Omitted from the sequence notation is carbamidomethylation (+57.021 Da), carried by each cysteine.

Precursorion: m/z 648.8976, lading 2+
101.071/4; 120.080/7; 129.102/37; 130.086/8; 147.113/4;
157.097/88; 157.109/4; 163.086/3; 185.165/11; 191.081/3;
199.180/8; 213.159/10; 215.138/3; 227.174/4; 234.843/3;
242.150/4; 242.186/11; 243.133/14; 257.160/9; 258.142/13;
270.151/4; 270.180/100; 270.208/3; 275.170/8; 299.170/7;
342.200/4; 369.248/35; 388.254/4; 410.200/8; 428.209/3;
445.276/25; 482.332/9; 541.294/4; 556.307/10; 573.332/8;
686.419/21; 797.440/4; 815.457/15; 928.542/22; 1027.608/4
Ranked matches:
#1 [Carbamyl]-LLVLELQGLQK	high
Modifications: carbamylation on the N-terminus
Elemental formula: C59H105N15O17
Calculated mass: 1295.7813 Da
Share of listed intensity explained: 90%
Protein: Neutral alpha-glucosidase AB (GANAB, Q14697)
Residues the ladder does not order: none
Ions assigned:
ion	m/z
b2	270.180
b1	157.097
a1	129.102
b3	369.248
y4	445.276
y8	928.542
y6	686.419
y7	815.457
internal LE	243.133
y2-NH3	258.142
a2	242.186
internal LV-CO	185.165
internal LV	213.159
y5-NH3	556.307
y2-H2O	257.160
b4	482.332
y2	275.170
y5	573.332
y1-NH3	130.086
internal LQG	299.170
y1	147.113
y3	388.254
immonium Q	101.071
internal LQ	242.150
y9	1027.608
internal VLE	342.200
internal LE-CO	215.138
internal ELQG	428.209

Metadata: The sample was prepared from Homo sapiens. The fragments were produced by HCD.